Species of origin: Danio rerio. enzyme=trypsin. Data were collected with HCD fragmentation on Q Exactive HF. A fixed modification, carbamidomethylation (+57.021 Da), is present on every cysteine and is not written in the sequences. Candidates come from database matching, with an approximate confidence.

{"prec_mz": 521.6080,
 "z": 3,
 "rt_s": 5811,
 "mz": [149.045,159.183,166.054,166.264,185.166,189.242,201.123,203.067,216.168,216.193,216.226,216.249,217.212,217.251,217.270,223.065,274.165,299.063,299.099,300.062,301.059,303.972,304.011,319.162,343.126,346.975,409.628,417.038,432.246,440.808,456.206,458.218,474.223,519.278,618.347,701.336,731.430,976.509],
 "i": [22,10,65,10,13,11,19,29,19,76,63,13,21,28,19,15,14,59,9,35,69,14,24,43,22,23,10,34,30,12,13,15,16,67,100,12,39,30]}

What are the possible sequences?
SDASILGGMIVSIGDK, high, 99%

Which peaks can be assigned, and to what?
y3 319.162, y4 432.246, y5 519.278, y6 618.347, y7 731.430, y10 976.509, b2 203.067, b5 474.223, b4-H2O 343.126, b5-H2O 456.206